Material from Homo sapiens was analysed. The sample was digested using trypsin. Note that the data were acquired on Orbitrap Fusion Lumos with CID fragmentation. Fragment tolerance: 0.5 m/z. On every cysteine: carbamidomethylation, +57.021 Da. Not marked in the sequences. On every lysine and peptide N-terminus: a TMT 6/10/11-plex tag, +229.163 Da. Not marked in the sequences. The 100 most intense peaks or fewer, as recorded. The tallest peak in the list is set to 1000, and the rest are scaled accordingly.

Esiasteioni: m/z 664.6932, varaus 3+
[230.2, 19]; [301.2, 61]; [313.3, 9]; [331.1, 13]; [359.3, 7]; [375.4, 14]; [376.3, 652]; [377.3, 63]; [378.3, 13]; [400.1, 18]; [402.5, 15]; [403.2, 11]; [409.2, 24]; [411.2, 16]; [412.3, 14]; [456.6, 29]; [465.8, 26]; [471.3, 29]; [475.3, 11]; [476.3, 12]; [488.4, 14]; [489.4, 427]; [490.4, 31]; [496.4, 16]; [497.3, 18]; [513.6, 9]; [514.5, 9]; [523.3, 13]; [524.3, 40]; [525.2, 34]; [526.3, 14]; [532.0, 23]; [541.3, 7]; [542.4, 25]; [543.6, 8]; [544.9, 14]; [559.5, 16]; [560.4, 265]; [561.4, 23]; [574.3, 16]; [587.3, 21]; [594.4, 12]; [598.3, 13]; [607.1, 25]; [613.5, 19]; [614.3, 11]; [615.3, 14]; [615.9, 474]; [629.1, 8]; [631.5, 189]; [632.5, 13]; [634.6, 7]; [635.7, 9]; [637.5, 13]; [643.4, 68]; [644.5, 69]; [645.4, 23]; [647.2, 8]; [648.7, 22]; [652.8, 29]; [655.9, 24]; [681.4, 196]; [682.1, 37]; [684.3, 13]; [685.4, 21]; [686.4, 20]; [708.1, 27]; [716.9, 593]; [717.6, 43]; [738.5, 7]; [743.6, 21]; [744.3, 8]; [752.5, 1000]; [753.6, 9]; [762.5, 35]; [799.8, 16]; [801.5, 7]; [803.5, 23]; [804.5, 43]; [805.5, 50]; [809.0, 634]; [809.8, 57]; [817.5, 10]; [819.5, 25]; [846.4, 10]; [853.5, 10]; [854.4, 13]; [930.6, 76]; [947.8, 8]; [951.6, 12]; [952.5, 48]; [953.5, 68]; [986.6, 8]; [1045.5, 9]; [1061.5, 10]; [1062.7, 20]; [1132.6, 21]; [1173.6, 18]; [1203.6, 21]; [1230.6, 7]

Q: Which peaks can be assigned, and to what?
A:
- 301.2: b1
- 376.3: y1
- 377.3: y1 isotope
- 489.4: y2
- 490.4: y2 isotope
- 532.0: y8²⁺
- 542.4: y3-H2O
- 543.6: y3-H2O isotope
- 560.4: y3
- 561.4: y3 isotope
- 587.3: b9²⁺
- 615.9: b10²⁺
- 631.5: y4
- 632.5: y4 isotope
- 681.4: b11²⁺
- 716.9: b12²⁺
- 752.5: b13²⁺
- 762.5: y5
- 809.0: b14²⁺
- 819.5: y6

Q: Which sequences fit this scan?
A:
* APGM(+15.99)NTIDQGMAALK	98%